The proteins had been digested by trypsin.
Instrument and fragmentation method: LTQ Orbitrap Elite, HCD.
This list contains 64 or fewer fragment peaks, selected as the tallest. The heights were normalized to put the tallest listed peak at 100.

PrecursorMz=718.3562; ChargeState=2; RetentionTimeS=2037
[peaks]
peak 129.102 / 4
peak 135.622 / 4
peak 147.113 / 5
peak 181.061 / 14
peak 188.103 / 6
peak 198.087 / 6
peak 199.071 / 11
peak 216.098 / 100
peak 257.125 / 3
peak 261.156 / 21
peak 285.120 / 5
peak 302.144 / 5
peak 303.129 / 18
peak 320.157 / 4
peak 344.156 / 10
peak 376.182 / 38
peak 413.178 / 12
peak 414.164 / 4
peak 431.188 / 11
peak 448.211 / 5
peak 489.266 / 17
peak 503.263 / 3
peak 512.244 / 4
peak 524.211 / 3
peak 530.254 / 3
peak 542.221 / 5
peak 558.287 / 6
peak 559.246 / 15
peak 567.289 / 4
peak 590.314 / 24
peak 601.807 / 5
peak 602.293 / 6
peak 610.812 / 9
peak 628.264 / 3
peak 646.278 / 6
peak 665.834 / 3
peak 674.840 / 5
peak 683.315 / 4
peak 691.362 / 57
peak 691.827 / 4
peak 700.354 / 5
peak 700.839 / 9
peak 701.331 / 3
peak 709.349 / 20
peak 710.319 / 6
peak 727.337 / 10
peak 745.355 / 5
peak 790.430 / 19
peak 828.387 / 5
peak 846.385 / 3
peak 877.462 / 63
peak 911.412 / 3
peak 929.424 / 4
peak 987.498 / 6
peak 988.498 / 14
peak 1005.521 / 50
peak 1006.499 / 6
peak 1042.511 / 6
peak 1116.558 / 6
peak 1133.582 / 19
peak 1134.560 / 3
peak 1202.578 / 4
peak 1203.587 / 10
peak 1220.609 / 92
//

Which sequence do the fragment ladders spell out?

A neutral mass of 1434.698 Da follows from the precursor at m/z 718.3562 with charge 2+.

With water plus a proton (19.018) as the starting point, the y ladder from the C-terminus reads:
y1 147.113: +128.095 = K
y2 261.156: +114.043 = N
y3 376.182: +115.026 = D
y4 489.266: +113.084 = L/I
y5 590.314: +101.048 = T
y6 691.362: +101.048 = T
y7 790.430: +99.068 = V
y8 877.462: +87.032 = S
y9 1005.521: +128.059 = Q
y10 1133.582: +128.061 = Q
y11 1220.609: +87.027 = S
Interval from the last y ion to the full peptide (MH+): 215.10 = tentatively N + T, or Q + S, order unknown

With a proton (1.007) as the starting point, the b ladder from the N-terminus reads:
b2 216.098: +215.091 = tentatively N + T, or Q + S, order unknown
b3 303.129: +87.031 = S
b4 431.188: +128.059 = Q
b5 559.246: +128.058 = Q
b6 646.278: +87.032 = S

Result: [215.091]SQQSVTTLDNK, incomplete where a mass is shown. Any L could be I.

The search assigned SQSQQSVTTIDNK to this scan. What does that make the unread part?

215.091 Da is SQ, whose residues add up to 215.091.
The whole peptide comes to 1434.695 Da, against 1434.698 measured.

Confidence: almost certain, 99%
Peak annotations: {"b(2)": 216.098, "y(11)": 1220.609, "y(8)": 877.462, "y(6)": 691.362, "y(9)": 1005.521, "y(3)": 376.182, "y(5)": 590.314, "y(2)": 261.156, "precursor-H2O(2+)": 709.349, "y(10)": 1133.582, "y(7)": 790.430, "b(3)": 303.129, "y(4)": 489.266, "b(5)": 559.246, "y(9)-NH3": 988.498, "b(4)-H2O": 413.178, "b(4)": 431.188, "b(2)-NH3": 199.071, "y(11)-NH3": 1203.587, "b(7)-H2O": 727.337, "int QSQ": 344.156, "y(11)(2+)": 610.812, "a(2)": 188.103, "b(10)-H2O": 1042.511, "y(10)-H2O(2+)": 558.287, "b(6)": 646.278, "y(10)-NH3": 1116.558, "y(11)-NH3(2+)": 602.293, "b(2)-H2O": 198.087, "y(1)": 147.113, "b(3)-H2O": 285.120, "y(11)-H2O(2+)": 601.807, "b(8)-H2O": 828.387, "b(5)-NH3": 542.221, "y(12)(2+)": 674.840, "b(4)-NH3": 414.164, "y(1)-H2O": 129.102, "y(10)(2+)": 567.289, "b(9)-H2O": 929.424, "int QQ": 257.125, "b(6)-H2O": 628.264, "y(9)(2+)": 503.263, "y(12)-H2O(2+)": 665.834}